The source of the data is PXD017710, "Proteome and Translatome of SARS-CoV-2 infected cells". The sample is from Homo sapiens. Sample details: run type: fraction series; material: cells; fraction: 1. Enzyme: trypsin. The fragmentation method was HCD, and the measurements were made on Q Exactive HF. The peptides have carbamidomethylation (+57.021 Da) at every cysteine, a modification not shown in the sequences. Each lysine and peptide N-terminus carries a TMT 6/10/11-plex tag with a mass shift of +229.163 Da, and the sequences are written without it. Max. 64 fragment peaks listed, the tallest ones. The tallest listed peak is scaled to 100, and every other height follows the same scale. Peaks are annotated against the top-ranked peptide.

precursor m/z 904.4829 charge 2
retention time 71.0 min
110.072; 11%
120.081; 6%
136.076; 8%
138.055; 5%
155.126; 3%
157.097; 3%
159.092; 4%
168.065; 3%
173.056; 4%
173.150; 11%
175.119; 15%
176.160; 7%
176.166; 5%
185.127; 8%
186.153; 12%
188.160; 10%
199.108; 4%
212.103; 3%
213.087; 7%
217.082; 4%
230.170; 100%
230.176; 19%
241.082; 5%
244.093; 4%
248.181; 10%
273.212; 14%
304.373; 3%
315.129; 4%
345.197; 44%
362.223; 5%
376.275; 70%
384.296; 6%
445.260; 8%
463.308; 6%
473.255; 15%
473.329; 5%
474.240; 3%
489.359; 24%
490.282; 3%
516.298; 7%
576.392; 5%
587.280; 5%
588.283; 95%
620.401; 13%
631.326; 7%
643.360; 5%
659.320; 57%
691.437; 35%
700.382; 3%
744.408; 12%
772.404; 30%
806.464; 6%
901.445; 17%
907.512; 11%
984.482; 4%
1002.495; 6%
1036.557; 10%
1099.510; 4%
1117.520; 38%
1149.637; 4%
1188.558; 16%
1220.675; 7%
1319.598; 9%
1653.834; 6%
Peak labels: 185.13 is internal AI; 217.08 is internal TD; 230.17 is whole tag; 244.09 is internal QD; 315.13 is internal QDA; 345.20 is b1; 376.28 is y1; 445.26 is a2; 473.26 is b2; 489.36 is y2; 588.28 is b3; 620.40 is y3; 631.33 is a4; 659.32 is b4; 691.44 is y4; 744.41 is a5; 772.40 is b5; 806.46 is y5; 901.45 is b6; 907.51 is y6; 984.48 is b7-H2O; 1002.50 is b7; 1036.56 is y7; 1099.51 is b8-H2O; 1117.52 is b8; 1149.64 is y8; 1188.56 is b9; 1220.68 is y9; 1319.60 is b10
Candidate: DQDAIETDAMIK (0.99)
Modifications: only the fixed ones | Calculated monoisotopic mass: 1806.9439 Da | Error: +4.1 ppm | Matched intensity: 74% | Bonds covered: 11 of 11 | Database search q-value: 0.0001 | Protein: Replication factor C subunit 1 (RFC1, P35251) | Position in protein: 1110-1121 | Measured neutral mass: 1806.951 Da